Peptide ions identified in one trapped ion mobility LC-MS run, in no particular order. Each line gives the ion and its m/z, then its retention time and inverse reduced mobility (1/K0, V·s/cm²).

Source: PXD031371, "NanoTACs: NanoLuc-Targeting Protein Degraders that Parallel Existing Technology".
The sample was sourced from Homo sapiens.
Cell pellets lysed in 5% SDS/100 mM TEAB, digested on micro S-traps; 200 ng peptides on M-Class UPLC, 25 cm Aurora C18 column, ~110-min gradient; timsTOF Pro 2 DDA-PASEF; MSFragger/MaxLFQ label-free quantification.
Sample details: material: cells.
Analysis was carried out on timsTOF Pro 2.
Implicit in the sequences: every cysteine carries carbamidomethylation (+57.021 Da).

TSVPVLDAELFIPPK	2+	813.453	102.4	1.067
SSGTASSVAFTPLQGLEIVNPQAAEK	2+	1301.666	102.3	1.305
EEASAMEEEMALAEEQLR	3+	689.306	99.2	0.918
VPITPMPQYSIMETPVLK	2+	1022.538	99.5	1.178
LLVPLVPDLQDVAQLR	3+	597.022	110.2	0.859
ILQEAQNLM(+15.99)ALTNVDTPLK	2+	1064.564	94.2	1.187
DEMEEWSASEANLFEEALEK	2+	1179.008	111.3	1.204
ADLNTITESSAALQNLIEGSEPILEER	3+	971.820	113.2	1.011
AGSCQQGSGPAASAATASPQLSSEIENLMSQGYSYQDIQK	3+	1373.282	106.0	1.176
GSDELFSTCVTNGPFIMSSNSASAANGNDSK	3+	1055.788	96.5	1.035
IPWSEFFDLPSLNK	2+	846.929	110.6	1.052
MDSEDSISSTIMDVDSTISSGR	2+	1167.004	102.6	1.190
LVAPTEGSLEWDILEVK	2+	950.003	104.7	1.097
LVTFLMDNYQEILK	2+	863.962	104.9	1.097
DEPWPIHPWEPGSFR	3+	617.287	95.9	0.816
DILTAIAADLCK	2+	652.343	108.7	0.975
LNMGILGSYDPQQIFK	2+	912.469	106.2	1.089
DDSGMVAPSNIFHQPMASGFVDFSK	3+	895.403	102.5	0.967
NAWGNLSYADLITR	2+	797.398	96.2	1.028
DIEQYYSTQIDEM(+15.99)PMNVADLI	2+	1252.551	113.6	1.251
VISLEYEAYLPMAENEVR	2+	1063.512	101.7	1.165
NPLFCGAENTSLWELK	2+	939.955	98.2	1.103
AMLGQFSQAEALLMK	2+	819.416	100.7	1.116
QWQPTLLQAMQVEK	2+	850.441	94.1	1.046
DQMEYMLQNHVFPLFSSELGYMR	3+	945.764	112.0	0.954
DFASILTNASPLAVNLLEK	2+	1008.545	113.9	1.166
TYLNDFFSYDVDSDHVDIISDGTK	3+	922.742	103.4	0.970
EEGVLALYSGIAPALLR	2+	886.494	109.8	1.090
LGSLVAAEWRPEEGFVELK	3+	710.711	96.3	0.923
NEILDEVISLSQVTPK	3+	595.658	107.5	0.882
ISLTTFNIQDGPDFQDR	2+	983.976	95.8	1.119
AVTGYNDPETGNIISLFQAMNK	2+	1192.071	108.1	1.228
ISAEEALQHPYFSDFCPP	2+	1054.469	99.1	1.166
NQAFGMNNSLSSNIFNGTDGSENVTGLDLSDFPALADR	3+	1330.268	111.2	1.125
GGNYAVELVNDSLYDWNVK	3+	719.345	105.9	0.914
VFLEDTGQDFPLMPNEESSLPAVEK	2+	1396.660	103.9	1.322
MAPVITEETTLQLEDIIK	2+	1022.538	106.2	1.184
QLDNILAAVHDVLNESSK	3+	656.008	106.1	0.904
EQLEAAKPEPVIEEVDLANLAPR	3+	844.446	95.3	1.104
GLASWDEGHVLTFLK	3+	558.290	96.1	0.819
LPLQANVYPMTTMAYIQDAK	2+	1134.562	100.1	1.254
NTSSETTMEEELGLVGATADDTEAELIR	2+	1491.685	109.3	1.392